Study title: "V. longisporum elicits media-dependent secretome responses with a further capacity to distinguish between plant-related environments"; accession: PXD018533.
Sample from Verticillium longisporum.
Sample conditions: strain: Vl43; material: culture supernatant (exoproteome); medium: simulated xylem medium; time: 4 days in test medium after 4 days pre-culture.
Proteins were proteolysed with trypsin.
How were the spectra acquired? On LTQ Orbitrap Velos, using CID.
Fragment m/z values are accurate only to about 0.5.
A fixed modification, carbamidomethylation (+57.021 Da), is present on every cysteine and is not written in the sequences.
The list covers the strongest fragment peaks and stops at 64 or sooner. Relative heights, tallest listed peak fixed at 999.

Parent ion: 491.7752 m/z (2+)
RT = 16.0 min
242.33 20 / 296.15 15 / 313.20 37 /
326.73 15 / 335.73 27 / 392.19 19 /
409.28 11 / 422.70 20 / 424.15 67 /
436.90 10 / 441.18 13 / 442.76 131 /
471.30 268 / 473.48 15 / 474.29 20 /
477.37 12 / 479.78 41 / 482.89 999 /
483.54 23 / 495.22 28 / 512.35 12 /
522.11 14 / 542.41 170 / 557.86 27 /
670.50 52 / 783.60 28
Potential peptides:
* QALQAPAQR, 99%
Elemental formula: C41H71N15O13
Calculated monoisotopic mass: 981.5356 Da
Error: +0.3 ppm
Explained intensity: 81%
Backbone bonds with an ion: 4 of 8
Cleavage: one end was not made by the enzyme
Explained peaks: 313.20 [b3+] | 335.73 [y6++] | 424.15 [b4-NH3+] | 471.30 [y4+] | 482.89 [precursor-H2O++] | 495.22 [b5-NH3+] | 512.35 [b5+] | 542.41 [y5+] | 670.50 [y6+] | 783.60 [y7+]